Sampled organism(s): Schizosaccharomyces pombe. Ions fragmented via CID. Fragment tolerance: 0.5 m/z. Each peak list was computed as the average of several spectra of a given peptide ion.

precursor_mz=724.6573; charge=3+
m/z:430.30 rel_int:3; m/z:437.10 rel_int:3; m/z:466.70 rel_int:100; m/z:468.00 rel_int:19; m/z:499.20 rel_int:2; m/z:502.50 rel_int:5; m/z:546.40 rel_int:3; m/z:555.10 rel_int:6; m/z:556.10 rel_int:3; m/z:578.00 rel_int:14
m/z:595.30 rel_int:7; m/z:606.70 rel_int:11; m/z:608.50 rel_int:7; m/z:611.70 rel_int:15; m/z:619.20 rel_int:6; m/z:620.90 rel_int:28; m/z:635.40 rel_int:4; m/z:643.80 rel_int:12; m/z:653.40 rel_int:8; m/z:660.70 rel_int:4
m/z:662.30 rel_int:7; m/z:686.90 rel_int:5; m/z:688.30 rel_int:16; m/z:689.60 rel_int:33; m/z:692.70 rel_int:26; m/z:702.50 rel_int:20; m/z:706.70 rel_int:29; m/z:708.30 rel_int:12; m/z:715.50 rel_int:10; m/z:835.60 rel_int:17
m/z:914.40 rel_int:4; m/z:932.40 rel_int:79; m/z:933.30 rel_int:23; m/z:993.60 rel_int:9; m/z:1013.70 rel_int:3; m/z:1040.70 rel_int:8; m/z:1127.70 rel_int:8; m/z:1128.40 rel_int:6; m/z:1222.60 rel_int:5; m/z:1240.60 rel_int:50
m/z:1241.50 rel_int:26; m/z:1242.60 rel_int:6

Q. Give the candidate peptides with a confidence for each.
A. VSDEIDEHDSIPEQSNTEK (99%)

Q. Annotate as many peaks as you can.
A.
466.70 y8++
620.90 b11++
660.70 b12-H2O++
689.60 y6-NH3
706.70 y6
835.60 y7
932.40 y8
933.30 y8 isotope
993.60 y17++
1013.70 b18++
1040.70 b9
1127.70 b10
1240.60 b11
1241.50 b11 isotope

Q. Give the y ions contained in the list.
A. y6, y7, y8 and y17.

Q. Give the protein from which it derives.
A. ADP-ribosylation factor guanine nucleotide-exchange factor sec71 (sec71, Q9UT02), residues 39 to 57.

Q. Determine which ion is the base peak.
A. At m/z 466.70: y8++, corresponding to the last 8 residues (PEQSNTEK), charge 2+.

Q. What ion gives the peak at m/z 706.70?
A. mz=706.70; ion=y6; description=the last 6 residues (QSNTEK), charge 1+